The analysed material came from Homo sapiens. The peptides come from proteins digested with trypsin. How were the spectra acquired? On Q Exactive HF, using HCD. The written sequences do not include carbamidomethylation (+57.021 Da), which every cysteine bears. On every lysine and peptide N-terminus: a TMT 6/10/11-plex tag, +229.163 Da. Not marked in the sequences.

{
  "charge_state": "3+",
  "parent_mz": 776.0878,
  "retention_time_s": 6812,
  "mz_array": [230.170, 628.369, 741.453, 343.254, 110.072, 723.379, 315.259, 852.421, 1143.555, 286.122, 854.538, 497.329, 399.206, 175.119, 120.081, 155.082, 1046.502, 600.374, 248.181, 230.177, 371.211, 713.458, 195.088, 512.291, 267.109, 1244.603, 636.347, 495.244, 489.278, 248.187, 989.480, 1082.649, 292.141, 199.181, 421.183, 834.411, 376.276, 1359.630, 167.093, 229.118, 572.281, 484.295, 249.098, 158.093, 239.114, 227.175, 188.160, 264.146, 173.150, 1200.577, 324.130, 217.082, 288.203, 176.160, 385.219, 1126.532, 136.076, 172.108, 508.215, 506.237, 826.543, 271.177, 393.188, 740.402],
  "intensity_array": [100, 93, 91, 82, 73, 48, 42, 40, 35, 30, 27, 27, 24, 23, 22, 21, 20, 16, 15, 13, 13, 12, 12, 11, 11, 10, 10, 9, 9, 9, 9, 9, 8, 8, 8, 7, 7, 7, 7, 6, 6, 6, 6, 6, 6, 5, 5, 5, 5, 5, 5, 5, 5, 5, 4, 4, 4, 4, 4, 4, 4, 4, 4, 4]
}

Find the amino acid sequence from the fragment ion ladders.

Precursor: m/z 776.0878; charge: 3+; neutral mass: 2325.242 Da.

The y ions, taken from the C-terminus, build up from water plus a proton (19.018):
y1 175.119: +156.101 = R
y2 288.203: +113.084 = L/I
y4 489.278: +201.075 = possibly N + S (order not shown)
y5 636.347: +147.069 = F
y6 723.379: +87.032 = S
y7 852.421: +129.042 = E
y8 989.480: +137.059 = H
y9 1046.502: +57.022 = G
y10 1143.555: +97.053 = P
y11 1244.603: +101.048 = T
y12 1359.630: +115.027 = D
Step from the final y ion to the whole peptide (MH+): 966.62 = an unassigned stretch

Reading from the N-terminal end, the b series starts at a proton (1.007):
b1 343.254: +342.247 = L/I with the terminal +229.16
b3 497.329: +154.075 = possibly G + P (order not shown)
b4 628.369: +131.040 = M
b5 741.453: +113.084 = L/I
b6 854.538: +113.085 = L/I
b8 1082.649: +228.111 = possibly D + L/I, or E + V, or M + P (order not shown)

b 854.538 plus y 1359.630 differs from the neutral mass plus two protons by 113.09 = L/I

Reading, N- to C-terminus: L[gap 154.075]MLLLDTPGHESF[gap 201.075]LR (unresolved stretches are given as masses). L = Leu or Ile.

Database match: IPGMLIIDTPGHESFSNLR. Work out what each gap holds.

PG accounts for the 154.075 gap (calc. 154.074).
SN accounts for the 201.075 gap (calc. 201.075).
Total: 2325.235 Da calculated, 2325.242 Da from the precursor.

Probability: 0.99
Matched peaks: {"y1": 175.119, "y2": 288.203, "y4": 489.278, "y5": 636.347, "y6": 723.379, "y7": 852.421, "y8": 989.480, "y8 2+": 495.244, "y9": 1046.502, "y10": 1143.555, "y10 2+": 572.281, "y11": 1244.603, "y12": 1359.630, "b1": 343.254, "b3": 497.329, "b4": 628.369, "b5": 741.453, "b6": 854.538, "b8": 1082.649, "y1-NH3": 158.093, "y2-NH3": 271.177, "y3-NH3": 385.219, "y7-H2O": 834.411, "y10-NH3": 1126.532, "a1": 315.259, "a4": 600.374, "a5": 713.458, "a6": 826.543, "internal-PG": 155.082, "internal-GH-CO": 167.093, "internal-GH": 195.088, "internal-LI-CO": 199.181, "internal-DT": 217.082, "internal-LI": 227.175, "internal-ID": 229.118, "internal-HE-CO": 239.114, "internal-HE-H2O": 249.098, "internal-HE": 267.109, "internal-PGM": 286.122, "internal-PGH": 292.141, "internal-GHE": 324.130, "internal-TPGH": 393.188, "internal-PGML": 399.206, "internal-PGHE": 421.183, "internal-PGHES": 508.215, "internal-PGMLI": 512.291, "immonium H": 110.072, "immonium F": 120.081, "tag ion": 230.170}